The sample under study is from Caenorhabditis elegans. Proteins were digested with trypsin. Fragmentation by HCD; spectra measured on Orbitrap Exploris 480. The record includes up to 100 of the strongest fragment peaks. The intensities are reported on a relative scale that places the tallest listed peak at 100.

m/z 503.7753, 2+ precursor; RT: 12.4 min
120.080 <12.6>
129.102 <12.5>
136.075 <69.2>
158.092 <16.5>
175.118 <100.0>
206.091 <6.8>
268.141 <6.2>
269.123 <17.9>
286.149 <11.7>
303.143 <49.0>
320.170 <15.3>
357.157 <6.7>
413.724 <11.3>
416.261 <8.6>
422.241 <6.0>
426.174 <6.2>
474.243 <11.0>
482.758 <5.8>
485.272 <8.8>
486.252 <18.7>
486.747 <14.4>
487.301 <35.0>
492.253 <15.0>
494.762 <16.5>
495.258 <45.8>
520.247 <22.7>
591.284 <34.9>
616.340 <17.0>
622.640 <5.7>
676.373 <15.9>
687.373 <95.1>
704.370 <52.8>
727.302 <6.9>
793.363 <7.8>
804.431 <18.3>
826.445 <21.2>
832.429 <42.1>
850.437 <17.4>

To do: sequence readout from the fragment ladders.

The precursor's neutral mass is 1005.536 Da, given m/z 503.7753 and charge 2+.

y series | from C-terminus | start H2O + H+ (19.018):
y1 175.118: +156.100 = R
y3 416.261: +241.143 = a gap (could be L/I + Q, in either order)
y4 487.301: +71.040 = A
y5 616.340: +129.039 = E
y6 687.373: +71.033 = A
Mass difference, last y ion to MH+: 319.17 = a gap (could be R + Y, in either order)

With a proton (1.007) as the starting point, the b ladder from the N-terminus reads:
b2 320.170: +319.163 = a gap (could be R + Y, in either order)
b4 520.247: +200.077 = a gap (could be A + E, in either order)
b5 591.284: +71.037 = A
b6 704.370: +113.086 = L/I
b7 832.429: +128.059 = Q
From: last b ion; to: whole peptide (MH+ - H2O); difference: 156.10 = R

Reading, N- to C-terminus: [319.163 Da]AEALQR (unresolved stretches are given as masses). Each L may be isoleucine.

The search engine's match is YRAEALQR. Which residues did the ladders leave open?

- YR: calculated 319.164, observed 319.163
Total: 1005.536 Da calculated, 1005.536 Da from the precursor.

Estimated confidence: 99%
Matched peaks: 136.075 (immonium Y), 158.092 (y1-NH3), 175.118 (y1), 286.149 (y2-NH3), 303.143 (b2-NH3), 320.170 (b2), 413.724 (y7-NH3++), 416.261 (y3), 422.241 (y7++), 487.301 (y4), 492.253 (a4), 494.762 (precursor-H2O++), 495.258 (precursor-NH3++), 520.247 (b4), 591.284 (b5), 616.340 (y5), 676.373 (a6), 687.373 (y6), 704.370 (b6), 804.431 (a7), 826.445 (y7-NH3), 832.429 (b7)